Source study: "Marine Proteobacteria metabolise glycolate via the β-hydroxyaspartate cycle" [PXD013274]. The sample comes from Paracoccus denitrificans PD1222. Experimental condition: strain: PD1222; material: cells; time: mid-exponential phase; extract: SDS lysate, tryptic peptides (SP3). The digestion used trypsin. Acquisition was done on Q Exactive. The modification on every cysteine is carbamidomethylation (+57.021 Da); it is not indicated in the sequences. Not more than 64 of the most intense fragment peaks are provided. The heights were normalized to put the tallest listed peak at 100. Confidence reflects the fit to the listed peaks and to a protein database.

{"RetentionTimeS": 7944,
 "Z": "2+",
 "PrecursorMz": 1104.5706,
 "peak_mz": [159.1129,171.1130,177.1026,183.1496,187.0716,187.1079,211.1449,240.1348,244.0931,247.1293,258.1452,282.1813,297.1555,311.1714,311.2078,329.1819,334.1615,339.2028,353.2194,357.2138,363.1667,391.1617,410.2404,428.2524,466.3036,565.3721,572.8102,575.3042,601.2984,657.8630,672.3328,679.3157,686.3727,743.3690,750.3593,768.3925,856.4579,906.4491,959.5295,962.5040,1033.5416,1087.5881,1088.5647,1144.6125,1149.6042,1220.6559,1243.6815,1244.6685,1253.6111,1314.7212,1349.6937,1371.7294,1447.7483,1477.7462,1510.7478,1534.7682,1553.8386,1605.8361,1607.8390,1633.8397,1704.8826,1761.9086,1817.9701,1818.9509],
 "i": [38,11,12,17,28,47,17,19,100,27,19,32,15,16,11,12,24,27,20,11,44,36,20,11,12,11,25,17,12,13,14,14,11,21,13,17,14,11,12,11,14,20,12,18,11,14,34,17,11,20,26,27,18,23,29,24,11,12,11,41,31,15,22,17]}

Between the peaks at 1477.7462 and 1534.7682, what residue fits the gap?
A residue mass of 57.0215, that of glycine (G), matches the observed gap of 57.0220.

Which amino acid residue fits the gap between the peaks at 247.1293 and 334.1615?
Observed 87.0322, residue mass 87.0320, matched to serine (S).

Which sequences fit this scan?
{"DAGFPLAAIVGHAEQGVAGISVE": 0.99}

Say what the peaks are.
b3 at 244.0931 | int(SV) at 187.1079 | a4 at 363.1667 | b17 at 1633.8397 | int(SV-CO) at 159.1129 | b4 at 391.1617 | int(PLA) at 282.1813 | b18 at 1704.8826 | b2 at 187.0716 | y2 at 247.1293 | b14 at 1349.6937 | b16 at 1534.7682 | y3 at 334.1615 | b15 at 1477.7462 | y19 at 1817.9701 | b8 at 743.3690 | int(PLAA) at 353.2194 | int(GIS) at 258.1452 | int(GIS-H2O) at 240.1348 | y15-H2O at 1447.7483 | int(PL-CO) at 183.1496 | int(PL) at 211.1449 | y6 at 575.3042 | b19 at 1761.9086 | b9 at 856.4579 | b7 at 672.3328 | b13 at 1220.6559 | int(AGIS) at 329.1819 | int(PLAAI) at 466.3036 | b6 at 601.2984 | a17 at 1605.8361 | int(VA) at 171.1130 | y13 at 1253.6111 | int(PLAAIV) at 565.3721 | b12 at 1149.6042 | y17 at 1607.8390 | int(GISV) at 357.2138

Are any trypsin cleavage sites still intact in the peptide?
No missed cleavages.